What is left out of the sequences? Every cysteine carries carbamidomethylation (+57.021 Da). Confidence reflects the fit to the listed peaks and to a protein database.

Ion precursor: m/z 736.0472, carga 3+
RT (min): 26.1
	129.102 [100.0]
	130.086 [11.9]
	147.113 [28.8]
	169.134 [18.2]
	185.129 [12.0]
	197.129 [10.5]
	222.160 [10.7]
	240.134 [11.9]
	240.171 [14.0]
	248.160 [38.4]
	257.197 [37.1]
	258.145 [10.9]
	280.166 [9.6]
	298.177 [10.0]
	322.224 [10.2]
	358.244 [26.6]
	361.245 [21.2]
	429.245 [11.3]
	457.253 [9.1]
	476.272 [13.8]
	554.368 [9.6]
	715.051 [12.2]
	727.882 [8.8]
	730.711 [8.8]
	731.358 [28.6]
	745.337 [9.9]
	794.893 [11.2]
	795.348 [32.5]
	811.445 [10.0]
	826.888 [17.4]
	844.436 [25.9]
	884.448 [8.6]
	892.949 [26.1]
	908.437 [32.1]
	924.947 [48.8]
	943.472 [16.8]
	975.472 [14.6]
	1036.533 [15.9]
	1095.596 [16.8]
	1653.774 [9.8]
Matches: {"KKTPVTEQEEKLGM(ox)DDLTK": "99%"}
Precursor mass error: -0.0 ppm; Explained intensity: 82%; Bonds covered: 10 of 18; Protein's organism: Homo sapiens; Neutral mass: 2205.120 Da; Order not fixed by the main ion series: P4-V5, T6-E10, G13-D15
Fragment matches:
* 129.102 = b2^2
* 130.086 = y1-NH3
* 147.113 = y1
* 169.134 = internal-PV-CO
* 197.129 = internal-PV
* 240.134 = internal-EK-H2O
* 240.171 = b2-NH3
* 248.160 = y2
* 257.197 = b2
* 258.145 = internal-EK
* 280.166 = internal-TPV-H2O
* 298.177 = internal-TPV
* 358.244 = b3
* 361.245 = y3
* 476.272 = y4
* 554.368 = b5
* 731.358 = y7-CH4SO
* 794.893 = y14-CH4SO^2
* 795.348 = y7
* 826.888 = y14^2
* 844.436 = y8-CH4SO
* 892.949 = y16-CH4SO^2
* 908.437 = y8
* 924.947 = y16^2
* 943.472 = y17-CH4SO^2
* 975.472 = y17^2
* 1036.533 = y9

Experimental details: The sample analysed here came from Homo sapiens. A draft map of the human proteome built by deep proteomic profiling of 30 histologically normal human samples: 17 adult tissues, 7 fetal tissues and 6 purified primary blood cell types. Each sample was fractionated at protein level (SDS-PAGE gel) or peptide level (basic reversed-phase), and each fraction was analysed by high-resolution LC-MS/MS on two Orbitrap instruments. Sample conditions: clinical group: histologically normal; time: fetal; material: ovary; extract: basic reversed-phase peptide fractionation; method: basic reversed-phase fractionation, LTQ Orbitrap Elite; fraction: 18. Proteolysis was carried out with trypsin. Method used for fragmentation: HCD.